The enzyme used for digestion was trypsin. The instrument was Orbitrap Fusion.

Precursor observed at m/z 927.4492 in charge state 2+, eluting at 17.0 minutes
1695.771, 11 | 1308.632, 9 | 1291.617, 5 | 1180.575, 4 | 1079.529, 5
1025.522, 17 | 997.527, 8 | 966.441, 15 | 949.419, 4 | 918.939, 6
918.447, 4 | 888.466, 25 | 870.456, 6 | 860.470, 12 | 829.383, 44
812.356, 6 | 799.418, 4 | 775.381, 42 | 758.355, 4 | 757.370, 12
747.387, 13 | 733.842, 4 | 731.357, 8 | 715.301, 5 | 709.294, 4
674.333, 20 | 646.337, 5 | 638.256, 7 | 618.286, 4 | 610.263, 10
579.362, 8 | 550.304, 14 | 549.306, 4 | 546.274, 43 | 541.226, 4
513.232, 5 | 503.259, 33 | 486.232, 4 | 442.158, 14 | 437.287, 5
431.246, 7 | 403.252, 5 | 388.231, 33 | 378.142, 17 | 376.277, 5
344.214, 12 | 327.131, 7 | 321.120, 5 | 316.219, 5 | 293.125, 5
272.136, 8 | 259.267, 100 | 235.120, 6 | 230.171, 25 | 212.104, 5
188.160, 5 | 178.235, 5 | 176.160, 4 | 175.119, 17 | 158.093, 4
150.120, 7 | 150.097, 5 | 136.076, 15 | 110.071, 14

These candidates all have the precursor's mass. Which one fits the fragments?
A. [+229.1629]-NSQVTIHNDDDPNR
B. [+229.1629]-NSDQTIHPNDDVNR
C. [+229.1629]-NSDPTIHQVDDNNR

[+229.1629]-NSDQTIHPNDDVNR, option B.

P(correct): 99%
Assigned peaks: 110.07 immonium H | 158.09 y1-NH3 | 175.12 y1 | 212.10 internal-PN | 230.17 tag ion | 235.12 internal-HP | 272.14 y2-NH3 | 316.22 a1 | 327.13 internal-PND | 344.21 b1 | 388.23 y3 | 403.25 a2 | 431.25 b2 | 442.16 internal-PNDD | 486.23 y4-NH3 | 503.26 y4 | 541.23 internal-PNDDV | 546.27 b3 | 618.29 y5 | 646.34 a4 | 674.33 b4 | 715.30 y6-NH3 | 733.84 b11²⁺ | 747.39 a5 | 757.37 b5-H2O | 758.36 b5-NH3 | 775.38 b5 | 812.36 y7-NH3 | 829.38 y7 | 860.47 a6 | 870.46 b6-H2O | 888.47 b6 | 918.45 p-H2O²⁺ | 918.94 p-NH3²⁺ | 949.42 y8-NH3 | 966.44 y8 | 997.53 a7 | 1025.52 b7 | 1079.53 y9 | 1180.58 y10 | 1291.62 y11-NH3 | 1308.63 y11